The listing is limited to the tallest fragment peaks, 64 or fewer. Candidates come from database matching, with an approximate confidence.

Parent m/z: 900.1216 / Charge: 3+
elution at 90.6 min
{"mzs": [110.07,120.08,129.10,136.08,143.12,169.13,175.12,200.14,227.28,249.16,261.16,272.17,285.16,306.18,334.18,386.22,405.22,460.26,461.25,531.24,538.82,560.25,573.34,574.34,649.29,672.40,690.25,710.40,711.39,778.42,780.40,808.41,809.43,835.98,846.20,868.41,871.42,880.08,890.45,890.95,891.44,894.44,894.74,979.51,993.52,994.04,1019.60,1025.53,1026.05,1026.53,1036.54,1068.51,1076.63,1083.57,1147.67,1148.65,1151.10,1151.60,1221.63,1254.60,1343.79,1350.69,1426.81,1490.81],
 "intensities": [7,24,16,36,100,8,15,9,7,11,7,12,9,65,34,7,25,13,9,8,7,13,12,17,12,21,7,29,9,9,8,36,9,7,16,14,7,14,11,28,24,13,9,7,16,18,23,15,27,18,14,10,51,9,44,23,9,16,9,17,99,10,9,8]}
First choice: [Carbamidomethyl]-IYAEDPSNNFM[Oxidation]PVAGPLVHLSTPR
Match confidence: 65%
Next best: something unlisted (35%)
Peaks accounted for: y1 +R at 175.12; y2 +P at 272.17; y4 +ST at 460.26; y5 +L at 573.34; y6 +H at 710.40; y9 +PLV at 1019.60; y10 +G at 1076.63; y10²⁺ at 538.82; y11 +A at 1147.67; y11²⁺ at 574.34; y13 +PV at 1343.79; y13²⁺ at 672.40; y14 +M[Oxidation] at 1490.81; y19²⁺ at 1025.53; b2 +[Carbamidomethyl]-IY at 334.18; b3 +A at 405.22; b5 +ED at 649.29; a1 at 143.12; a2 at 306.18; parent-NH3³⁺ at 894.44; PSNNF internal at 560.25; imm(H) at 110.07; imm(F) at 120.08; imm(Y) at 136.08

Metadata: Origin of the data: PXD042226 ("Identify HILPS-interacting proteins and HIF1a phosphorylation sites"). The sample analysed here came from Homo sapiens. Conditions of this sample: material: RNA pull-down eluate; treatment: bait: biotinylated antisense HILPS RNA (control). Digestion: trypsin. Acquisition: HCD on Q Exactive.